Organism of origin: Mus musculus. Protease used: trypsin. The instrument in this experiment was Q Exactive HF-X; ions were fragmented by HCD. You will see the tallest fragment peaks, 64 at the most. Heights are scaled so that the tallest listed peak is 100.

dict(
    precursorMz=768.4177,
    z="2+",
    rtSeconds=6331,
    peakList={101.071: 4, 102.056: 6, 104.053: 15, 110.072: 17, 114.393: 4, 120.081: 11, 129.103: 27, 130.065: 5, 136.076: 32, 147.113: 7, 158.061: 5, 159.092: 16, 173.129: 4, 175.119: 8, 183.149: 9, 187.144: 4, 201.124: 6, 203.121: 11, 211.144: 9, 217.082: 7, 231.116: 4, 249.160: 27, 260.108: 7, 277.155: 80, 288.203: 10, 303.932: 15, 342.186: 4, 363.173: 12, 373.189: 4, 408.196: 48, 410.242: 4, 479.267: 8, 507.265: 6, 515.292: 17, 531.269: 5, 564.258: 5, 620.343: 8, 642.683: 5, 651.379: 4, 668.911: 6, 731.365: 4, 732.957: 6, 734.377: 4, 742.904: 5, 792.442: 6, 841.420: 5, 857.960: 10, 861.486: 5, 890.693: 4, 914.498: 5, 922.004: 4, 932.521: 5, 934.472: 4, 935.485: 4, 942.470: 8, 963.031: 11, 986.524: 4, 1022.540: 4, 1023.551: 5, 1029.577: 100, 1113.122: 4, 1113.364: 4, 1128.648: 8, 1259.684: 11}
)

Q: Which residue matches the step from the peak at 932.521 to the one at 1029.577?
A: The step is 97.056; proline (P) has residue mass 97.053 and matches it.

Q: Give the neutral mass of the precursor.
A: Neutral mass = 2 × (m/z − 1.00728) = 1534.821 Da.

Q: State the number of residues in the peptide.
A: 14 amino acid residues.

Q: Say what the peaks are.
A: 147.113 y_1 | 620.343 y_6 | 861.486 y_8 | 932.521 y_9 | 1029.577 y_10 | 515.292 y_10++ | 1128.648 y_11 | 1259.684 y_12 | 277.155 b_2 | 408.196 b_3 | 507.265 b_4 | 129.103 y_1-H2O | 249.160 a_2 | 479.267 a_4 | 203.121 int. MV-CO | 231.116 int. MV | 410.242 int. PALQ | 101.071 immonium Q | 104.053 immonium M | 136.076 immonium Y

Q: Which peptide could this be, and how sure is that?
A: YLMVPALQGALTMK (99%)